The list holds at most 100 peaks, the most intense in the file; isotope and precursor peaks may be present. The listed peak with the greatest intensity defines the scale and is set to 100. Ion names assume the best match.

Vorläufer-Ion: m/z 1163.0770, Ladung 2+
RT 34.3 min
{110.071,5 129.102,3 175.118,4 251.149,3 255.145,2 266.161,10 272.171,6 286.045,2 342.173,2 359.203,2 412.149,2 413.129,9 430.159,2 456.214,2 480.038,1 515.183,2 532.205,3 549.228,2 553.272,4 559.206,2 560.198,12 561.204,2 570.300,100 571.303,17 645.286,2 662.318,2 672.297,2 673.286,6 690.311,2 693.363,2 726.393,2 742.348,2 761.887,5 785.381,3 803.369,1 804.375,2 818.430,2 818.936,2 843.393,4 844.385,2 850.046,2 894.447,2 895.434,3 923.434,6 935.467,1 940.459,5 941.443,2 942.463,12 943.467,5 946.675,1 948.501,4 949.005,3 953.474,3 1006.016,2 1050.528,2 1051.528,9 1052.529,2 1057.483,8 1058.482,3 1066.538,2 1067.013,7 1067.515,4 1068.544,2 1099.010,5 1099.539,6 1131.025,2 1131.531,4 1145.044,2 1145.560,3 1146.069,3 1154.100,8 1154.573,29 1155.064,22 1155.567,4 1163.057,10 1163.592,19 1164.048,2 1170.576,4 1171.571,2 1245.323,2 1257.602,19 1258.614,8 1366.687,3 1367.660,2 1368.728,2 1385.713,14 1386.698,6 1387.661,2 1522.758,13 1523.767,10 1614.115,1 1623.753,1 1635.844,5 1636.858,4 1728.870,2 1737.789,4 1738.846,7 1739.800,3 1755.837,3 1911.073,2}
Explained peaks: y1 = 175.118; y2 = 272.171; y3 = 359.203; y5 = 570.300; y7 = 742.348; y8 = 843.393; y9 = 942.463; y10 = 1057.483; y11 = 1170.576; y12 = 1257.602; y13 = 1385.713; y13(2+) = 693.363; y14 = 1522.758; y14(2+) = 761.887; y15 = 1635.844; y15(2+) = 818.430; y17(2+) = 948.501; y18(2+) = 1006.016; b4 = 430.159; b6 = 690.311; b8 = 940.459; b9 = 1068.544; b16 = 1755.837; y2-NH3 = 255.145; y3-NH3 = 342.173; y4-NH3 = 456.214; y5-NH3 = 553.272; b4-H2O = 412.149; b4-NH3 = 413.129; b5-H2O = 559.206; b5-NH3 = 560.198; b6-H2O = 672.297; b6-NH3 = 673.286; b7-H2O = 785.381; b8-NH3 = 923.434; b9-H2O = 1050.528; b9-NH3 = 1051.528; b16-NH3 = 1738.846; b20-H2O(2+) = 1067.013; a6 = 662.318; parent-NH3(2+) = 1154.573; internal LH = 251.149; internal HK = 266.161; imm(H) = 110.071; b5-NH3 M+1 = 561.204; y5 M+1 = 571.303; y15(2+) M+1 = 818.936; y9 M+1 = 943.467; y17(2+) M+1 = 949.005; b9-NH3 M+1 = 1052.529; y10 M+1 = 1058.482; b20-H2O(2+) M+1 = 1067.515; y11 M+1 = 1171.571; y12 M+1 = 1258.614; y14 M+1 = 1523.767; y15 M+1 = 1636.858
Leading candidate: QGEDFLLHKSIDVTGDPNSPR (prob. 0.99)
Calculated monoisotopic mass: 2324.1397 Da
Error: -0.1 ppm
Matched intensity: 72%
Bonds covered: 15 of 20
Observed mass: 2324.139 Da

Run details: Experimental condition: run type: standard. The method of fragmentation was HCD. Material: synthetic peptides.